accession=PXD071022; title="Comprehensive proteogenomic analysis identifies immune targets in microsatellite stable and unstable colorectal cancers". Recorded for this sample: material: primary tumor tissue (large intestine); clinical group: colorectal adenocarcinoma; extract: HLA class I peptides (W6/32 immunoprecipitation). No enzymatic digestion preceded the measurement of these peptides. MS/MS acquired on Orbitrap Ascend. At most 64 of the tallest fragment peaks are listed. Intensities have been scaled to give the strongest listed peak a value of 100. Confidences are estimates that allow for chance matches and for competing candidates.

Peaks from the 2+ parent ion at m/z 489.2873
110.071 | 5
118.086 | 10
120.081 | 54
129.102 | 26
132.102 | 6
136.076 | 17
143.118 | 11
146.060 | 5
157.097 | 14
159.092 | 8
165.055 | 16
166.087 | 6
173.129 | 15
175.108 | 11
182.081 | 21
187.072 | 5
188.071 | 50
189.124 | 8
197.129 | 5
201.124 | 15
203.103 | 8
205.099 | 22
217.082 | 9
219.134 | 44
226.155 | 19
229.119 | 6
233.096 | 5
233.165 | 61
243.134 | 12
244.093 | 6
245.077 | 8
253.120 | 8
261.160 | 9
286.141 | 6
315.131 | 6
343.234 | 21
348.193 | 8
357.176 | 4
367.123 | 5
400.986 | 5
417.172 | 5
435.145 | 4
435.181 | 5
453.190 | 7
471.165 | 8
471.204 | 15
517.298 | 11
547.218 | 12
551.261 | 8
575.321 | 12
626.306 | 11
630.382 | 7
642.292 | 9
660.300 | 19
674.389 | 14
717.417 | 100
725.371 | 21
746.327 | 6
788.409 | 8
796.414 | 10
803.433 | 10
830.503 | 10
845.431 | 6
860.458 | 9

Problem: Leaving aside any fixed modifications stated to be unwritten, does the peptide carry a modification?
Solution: No.

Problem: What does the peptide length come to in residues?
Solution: 9 amino acid residues.

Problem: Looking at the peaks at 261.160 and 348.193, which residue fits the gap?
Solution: The gap comes to 87.033. The residue that fits is serine (S), residue mass 87.032.

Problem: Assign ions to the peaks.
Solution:
118.09  y1
343.23  y3
517.30  y5
630.38  y6
717.42  y7
830.50  y8
261.16  b2
348.19  b3
233.17  a2
120.08  imm. F

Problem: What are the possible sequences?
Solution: FLSISSPKV (confident)

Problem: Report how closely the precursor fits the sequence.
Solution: Since the calculated m/z is 489.2869, the error works out to +0.7 ppm.